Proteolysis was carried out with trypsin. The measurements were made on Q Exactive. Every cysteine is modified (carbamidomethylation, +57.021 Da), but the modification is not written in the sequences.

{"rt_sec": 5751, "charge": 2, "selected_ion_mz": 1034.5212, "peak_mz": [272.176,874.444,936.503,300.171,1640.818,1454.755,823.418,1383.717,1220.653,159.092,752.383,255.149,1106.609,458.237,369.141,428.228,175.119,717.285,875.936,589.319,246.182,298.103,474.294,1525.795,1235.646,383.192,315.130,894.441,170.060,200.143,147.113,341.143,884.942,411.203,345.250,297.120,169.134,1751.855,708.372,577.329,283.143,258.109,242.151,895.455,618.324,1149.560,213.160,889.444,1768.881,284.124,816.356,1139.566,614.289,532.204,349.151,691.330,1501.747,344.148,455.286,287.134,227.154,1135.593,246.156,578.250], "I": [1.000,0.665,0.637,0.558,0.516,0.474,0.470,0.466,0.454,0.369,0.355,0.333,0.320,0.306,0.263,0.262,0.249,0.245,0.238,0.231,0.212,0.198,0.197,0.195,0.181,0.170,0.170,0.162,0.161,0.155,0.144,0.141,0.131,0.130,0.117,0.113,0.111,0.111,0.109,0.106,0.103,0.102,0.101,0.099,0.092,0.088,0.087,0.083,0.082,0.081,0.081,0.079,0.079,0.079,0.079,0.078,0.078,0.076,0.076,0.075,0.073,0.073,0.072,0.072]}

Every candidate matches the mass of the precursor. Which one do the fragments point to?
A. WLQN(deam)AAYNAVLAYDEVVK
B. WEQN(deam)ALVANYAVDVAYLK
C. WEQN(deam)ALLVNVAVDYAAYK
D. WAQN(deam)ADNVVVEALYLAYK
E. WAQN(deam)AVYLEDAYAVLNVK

Best fit: A

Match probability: 99%
Peaks accounted for: 147.113 -> y1 | 159.092 -> imm. W | 213.160 -> int(VL) | 242.151 -> int(LQ) | 246.182 -> y2 | 258.109 -> int(N(deam)AA) | 272.176 -> a2 | 300.171 -> b2 | 315.130 -> int(QN(deam)A) | 344.148 -> int(DEV) | 345.250 -> y3 | 349.151 -> int(AYN) | 411.203 -> b3-17 | 428.228 -> b3 | 474.294 -> y4 | 589.319 -> y5 | 614.289 -> b5 | 752.383 -> y6 | 823.418 -> y7 | 875.936 -> y16-18(2+) | 884.942 -> y16(2+) | 936.503 -> y8 | 1106.609 -> y10 | 1220.653 -> y11 | 1383.717 -> y12 | 1454.755 -> y13 | 1525.795 -> y14 | 1640.818 -> y15 | 1751.855 -> y16-17 | 1768.881 -> y16